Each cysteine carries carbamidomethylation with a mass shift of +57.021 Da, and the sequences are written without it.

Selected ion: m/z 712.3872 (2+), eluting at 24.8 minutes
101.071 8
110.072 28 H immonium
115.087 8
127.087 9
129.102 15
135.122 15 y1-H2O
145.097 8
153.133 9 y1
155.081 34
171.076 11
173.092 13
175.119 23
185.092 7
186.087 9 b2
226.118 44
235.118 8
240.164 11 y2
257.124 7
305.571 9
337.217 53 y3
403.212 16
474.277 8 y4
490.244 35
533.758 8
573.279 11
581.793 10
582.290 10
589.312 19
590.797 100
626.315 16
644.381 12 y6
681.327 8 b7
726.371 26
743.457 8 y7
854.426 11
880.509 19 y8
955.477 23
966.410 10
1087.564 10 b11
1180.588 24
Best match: ANGTTVHVGIHPSK(+6) (prob. 0.99)
Precursor error: -5.4 ppm | Explained intensity: 27% | Stretches of unproven order: A1-N2, G3-V6, G9-I10

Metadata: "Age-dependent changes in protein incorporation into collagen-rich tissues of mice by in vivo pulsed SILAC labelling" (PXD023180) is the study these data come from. Sample species: Mus musculus. Sample conditions: treatment: pulsed SILAC heavy lysine diet. Digestion protease: trypsin. Peptide fragmentation: HCD.